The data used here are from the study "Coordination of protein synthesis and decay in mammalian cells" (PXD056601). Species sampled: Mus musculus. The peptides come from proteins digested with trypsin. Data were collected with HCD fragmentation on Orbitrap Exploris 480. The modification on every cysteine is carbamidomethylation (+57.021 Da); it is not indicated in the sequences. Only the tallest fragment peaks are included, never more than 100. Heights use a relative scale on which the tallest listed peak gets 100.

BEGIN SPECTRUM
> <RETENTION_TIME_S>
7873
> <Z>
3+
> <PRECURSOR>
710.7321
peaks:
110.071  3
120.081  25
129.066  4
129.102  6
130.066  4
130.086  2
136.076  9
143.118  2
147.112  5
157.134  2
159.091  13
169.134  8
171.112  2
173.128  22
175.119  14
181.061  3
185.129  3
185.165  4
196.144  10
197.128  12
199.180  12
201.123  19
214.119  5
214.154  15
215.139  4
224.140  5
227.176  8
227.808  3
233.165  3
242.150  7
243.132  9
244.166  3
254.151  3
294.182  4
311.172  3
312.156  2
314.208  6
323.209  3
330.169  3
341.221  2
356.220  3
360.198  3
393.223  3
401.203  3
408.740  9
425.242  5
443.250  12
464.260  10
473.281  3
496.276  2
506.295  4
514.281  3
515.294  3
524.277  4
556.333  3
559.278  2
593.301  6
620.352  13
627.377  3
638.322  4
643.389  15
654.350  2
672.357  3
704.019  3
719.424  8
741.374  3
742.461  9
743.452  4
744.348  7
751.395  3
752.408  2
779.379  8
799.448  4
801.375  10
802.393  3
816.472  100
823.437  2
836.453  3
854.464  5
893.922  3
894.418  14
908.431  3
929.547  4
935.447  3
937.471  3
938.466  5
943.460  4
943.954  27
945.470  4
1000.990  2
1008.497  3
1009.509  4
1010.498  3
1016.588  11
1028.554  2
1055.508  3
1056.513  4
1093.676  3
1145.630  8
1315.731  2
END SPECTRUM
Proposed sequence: SIIEIASTGIESLPVNFALR
ID confidence: secure, 99%
Other possibilities: nothing close
PTMs: none
Monoisotopic mass: 2129.1732 Da
Precursor mass error: +0.6 ppm
Share of listed intensity explained: 52%
Taxon: Mus musculus
Observed mass: 2129.174 Da
Fragment annotation:
- imm(F), 120.081
- GI-CO internal, 143.118
- IA-CO internal, 157.134
- PV-CO internal, 169.134
- GI internal, 171.112
- a_2, 173.128
- y_1, 175.119
- IA internal, 185.129
- PV internal, 197.128
- II-CO internal, 199.180
- b_2, 201.123
- VN internal, 214.119
- IE-CO internal, 215.139
- II internal, 227.176
- IE internal, 243.132
- PVN internal, 311.172
- b_3, 314.208
- IIE internal, 356.220
- EIAS internal, 401.203
- y_7++, 408.740
- b_4-H2O, 425.242
- b_4, 443.250
- b_5, 556.333
- y_5, 620.352
- b_6, 627.377
- y_6, 719.424
- y_14++, 752.408
- y_7-NH3, 799.448
- y_7, 816.472
- b_9-H2O, 854.464
- y_8, 929.547
- y_9, 1016.588
- y_10, 1145.630
- y_12, 1315.731